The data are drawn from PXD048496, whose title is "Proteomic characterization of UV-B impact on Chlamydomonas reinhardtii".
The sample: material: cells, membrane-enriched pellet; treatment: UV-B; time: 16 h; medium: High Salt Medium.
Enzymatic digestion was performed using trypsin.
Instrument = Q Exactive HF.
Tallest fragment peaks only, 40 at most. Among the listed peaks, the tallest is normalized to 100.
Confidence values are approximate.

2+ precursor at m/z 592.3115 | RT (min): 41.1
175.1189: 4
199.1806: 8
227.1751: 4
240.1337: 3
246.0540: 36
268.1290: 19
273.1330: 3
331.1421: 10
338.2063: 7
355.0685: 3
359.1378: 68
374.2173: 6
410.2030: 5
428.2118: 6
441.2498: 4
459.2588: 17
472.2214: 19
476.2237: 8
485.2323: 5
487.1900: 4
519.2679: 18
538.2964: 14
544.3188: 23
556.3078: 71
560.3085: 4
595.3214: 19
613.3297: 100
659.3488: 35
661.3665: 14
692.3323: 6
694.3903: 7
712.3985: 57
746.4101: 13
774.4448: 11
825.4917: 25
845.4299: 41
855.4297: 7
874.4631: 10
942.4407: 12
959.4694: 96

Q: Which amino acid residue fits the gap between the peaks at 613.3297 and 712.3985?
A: The difference is 99.0688, which corresponds to valine (V), residue mass 99.0684.

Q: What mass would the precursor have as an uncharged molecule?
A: The value is 1182.608 Da, the product of (m/z − 1.00728) and 2.

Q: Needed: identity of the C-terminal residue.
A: K = lysine.

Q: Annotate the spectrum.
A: y5 = 459.2588 | y6 = 556.3078 | y7 = 613.3297 | y8 = 712.3985 | b2 = 246.0540 | b3 = 359.1378 | b4 = 472.2214 | y5-H2O = 441.2498 | y6-H2O = 538.2964 | y7-H2O = 595.3214 | y8-H2O = 694.3903 | a3 = 331.1421 | internal-LL-CO = 199.1806 | internal-LL = 227.1751 | internal-PPGTG = 410.2030

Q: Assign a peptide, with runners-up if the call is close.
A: (+27.99)-GC(+57.02)LLVGPPGTGK
Chance of being right: 90%

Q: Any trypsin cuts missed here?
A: No site was missed.

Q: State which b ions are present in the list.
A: b2, b3 and b4.